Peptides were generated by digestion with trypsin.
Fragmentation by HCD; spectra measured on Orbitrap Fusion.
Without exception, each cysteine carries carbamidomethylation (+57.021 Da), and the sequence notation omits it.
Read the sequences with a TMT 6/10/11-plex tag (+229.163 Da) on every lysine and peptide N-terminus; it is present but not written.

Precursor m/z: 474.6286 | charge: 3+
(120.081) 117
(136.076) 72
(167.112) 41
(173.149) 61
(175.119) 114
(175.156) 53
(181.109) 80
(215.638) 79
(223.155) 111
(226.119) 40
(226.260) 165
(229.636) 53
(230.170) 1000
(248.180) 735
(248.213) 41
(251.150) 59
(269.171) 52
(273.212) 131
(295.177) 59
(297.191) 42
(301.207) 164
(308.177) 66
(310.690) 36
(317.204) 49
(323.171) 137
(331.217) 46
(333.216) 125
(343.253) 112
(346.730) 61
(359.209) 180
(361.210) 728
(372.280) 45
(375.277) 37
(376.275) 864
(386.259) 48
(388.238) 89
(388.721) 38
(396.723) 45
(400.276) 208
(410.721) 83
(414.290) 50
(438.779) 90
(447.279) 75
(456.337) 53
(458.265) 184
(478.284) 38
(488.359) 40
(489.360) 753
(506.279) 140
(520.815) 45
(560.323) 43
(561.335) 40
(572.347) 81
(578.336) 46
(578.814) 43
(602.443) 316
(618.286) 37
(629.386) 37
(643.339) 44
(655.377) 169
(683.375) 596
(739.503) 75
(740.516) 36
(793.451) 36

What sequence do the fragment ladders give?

Neutral precursor mass: 1420.864 Da, from m/z 474.6286 at charge 3+.

y-ion series, C-terminus onward, starting at 19.018 (water plus a proton):
y1 376.275: +357.257 = K(+229.16)
y2 489.360: +113.085 = L/I
y3 602.443: +113.083 = L/I
y4 739.503: +137.060 = H
Intact peptide (MH+) less the final y ion: 682.37 = a stretch of undetermined residues

b series, read from the N-terminus, beginning at a proton (1.007):
b1 361.210: +360.203 = M with the terminal +229.16
b2 458.265: +97.055 = P
b4 683.375: +225.110 = perhaps P + Q (order unknown)

Reading, N- to C-terminus: MP[gap 225.110]HLLK (unresolved stretches are given as masses). Mass does not tell L from I, so L stands for either.

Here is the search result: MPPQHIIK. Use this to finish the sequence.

Gap 225.110 -> PQ (225.111)
Its calculated mass is 1420.863 Da, and the precursor gives 1420.864.

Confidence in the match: 0.99
Fragment assignments:
  230.170 tag ion
  376.275 y1
  489.360 y2
  361.210 b1
  683.375 b4
  602.443 y3
  458.265 b2
  655.377 a4
  323.171 int PPQ
  333.216 a1
  410.721 b5(2+)
  739.503 y4